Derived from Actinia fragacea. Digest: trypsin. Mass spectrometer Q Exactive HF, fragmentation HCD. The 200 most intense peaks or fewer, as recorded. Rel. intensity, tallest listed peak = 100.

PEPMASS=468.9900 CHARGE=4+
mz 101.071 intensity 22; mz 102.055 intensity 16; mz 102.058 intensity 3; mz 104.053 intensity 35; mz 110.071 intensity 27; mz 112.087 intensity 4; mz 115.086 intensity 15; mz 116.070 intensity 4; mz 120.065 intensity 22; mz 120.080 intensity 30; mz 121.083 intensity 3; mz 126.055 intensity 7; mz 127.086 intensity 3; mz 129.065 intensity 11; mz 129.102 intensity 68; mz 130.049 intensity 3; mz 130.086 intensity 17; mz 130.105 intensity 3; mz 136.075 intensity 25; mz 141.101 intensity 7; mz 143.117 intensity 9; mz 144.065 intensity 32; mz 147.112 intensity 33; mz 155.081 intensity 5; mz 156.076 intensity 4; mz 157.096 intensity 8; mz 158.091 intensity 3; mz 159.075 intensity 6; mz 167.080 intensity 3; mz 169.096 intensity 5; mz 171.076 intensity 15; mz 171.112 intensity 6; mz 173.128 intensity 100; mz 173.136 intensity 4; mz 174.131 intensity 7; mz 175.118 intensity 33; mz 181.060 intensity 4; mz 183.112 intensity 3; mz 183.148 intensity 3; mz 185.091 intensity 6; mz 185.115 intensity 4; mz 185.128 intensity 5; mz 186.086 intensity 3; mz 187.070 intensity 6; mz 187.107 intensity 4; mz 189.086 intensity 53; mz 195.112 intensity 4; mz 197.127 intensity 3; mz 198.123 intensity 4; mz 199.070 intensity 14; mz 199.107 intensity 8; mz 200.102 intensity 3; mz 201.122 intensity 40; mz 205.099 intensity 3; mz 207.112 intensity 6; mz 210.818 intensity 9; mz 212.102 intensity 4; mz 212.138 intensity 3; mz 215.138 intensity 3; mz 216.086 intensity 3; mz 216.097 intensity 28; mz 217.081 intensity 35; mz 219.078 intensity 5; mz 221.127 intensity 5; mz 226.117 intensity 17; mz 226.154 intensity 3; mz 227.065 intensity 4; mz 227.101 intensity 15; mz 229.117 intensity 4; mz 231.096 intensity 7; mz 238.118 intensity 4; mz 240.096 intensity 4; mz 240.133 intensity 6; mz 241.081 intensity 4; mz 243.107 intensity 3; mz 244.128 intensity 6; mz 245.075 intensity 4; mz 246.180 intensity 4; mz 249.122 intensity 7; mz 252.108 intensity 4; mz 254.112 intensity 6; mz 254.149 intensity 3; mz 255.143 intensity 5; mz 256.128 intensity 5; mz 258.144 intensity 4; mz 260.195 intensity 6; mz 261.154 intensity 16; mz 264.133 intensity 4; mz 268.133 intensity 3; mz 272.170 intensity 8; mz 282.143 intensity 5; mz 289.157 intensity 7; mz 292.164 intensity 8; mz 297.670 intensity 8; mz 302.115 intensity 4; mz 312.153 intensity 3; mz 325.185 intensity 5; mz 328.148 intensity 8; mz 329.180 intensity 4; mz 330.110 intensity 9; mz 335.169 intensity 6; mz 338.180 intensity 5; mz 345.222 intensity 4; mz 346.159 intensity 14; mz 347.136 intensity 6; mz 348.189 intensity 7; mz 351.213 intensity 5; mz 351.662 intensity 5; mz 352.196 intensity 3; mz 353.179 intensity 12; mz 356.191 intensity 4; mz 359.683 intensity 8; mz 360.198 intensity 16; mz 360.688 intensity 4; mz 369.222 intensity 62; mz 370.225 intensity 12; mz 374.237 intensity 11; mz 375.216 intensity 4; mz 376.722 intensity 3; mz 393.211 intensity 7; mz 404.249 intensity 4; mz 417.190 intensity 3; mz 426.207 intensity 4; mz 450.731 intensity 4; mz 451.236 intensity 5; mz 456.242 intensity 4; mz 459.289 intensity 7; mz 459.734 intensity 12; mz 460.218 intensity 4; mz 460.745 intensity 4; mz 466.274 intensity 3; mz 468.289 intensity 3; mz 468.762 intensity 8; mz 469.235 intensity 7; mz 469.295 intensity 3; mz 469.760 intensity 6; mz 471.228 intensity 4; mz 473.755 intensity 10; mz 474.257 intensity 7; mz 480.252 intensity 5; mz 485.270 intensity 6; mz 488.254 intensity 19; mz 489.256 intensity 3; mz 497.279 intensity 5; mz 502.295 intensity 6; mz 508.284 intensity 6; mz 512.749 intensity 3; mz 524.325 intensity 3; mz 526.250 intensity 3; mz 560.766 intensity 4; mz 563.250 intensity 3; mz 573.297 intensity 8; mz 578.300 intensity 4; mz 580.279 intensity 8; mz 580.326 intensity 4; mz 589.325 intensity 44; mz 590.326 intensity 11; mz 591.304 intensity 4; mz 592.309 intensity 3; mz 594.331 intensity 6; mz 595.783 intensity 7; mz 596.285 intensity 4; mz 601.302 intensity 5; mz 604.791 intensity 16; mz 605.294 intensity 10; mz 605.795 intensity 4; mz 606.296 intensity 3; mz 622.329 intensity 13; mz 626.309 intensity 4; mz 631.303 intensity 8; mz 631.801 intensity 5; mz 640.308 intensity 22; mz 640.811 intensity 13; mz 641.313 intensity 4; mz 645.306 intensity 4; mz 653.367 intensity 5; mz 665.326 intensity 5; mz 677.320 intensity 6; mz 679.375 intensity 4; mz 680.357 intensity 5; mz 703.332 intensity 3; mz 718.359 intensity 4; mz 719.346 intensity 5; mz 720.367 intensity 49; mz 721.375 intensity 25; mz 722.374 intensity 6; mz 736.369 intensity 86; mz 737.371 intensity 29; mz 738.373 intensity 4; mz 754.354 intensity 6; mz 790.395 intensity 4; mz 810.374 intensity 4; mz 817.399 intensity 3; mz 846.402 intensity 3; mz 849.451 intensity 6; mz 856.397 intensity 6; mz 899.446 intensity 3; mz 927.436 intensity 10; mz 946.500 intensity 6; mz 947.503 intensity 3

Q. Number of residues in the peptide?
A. The peptide is 18 residues long.

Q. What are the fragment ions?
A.
101.07: imm(Q)
110.07: imm(H)
112.09: imm(R-NH3)
141.10: a2
158.09: y1-NH3
169.10: b2
175.12: y1
185.12: y3(2+)
238.12: b3-H2O
255.14: y2-NH3
256.13: b3
272.17: y2
289.16: y5-NH3(2+)
297.67: y5(2+)
351.21: y3-H2O
352.20: y3-NH3
369.22: y3
370.23: y3 13C
473.76: y9(2+)
474.26: y9(2+) 13C
480.25: y4-NH3
497.28: y4
512.75: b10(2+)
594.33: y5
595.78: b12-H2O(2+)
596.29: b12-H2O(2+) 13C
601.30: y17(3+)
604.79: b12(2+)
605.29: b12(2+) 13C
605.80: b12(2+) 13C2
606.30: b12(2+) 13C3
631.30: b13-H2O(2+)
631.80: b13-H2O(2+) 13C
640.31: b13(2+)
640.81: b13(2+) 13C
641.31: b13(2+) 13C2
849.45: y8
899.45: a9
927.44: b9
946.50: y9
947.50: y9 13C

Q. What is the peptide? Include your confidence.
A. APSVHNPSHPPSAPQPPR
ID confidence: 99%

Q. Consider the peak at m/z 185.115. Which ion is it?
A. That peak, m/z 185.115, is y3(2+): the last 3 residues (PPR), charge 2+.

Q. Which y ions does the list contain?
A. y1, y2, y3, y4, y5, y8, y9 and y17.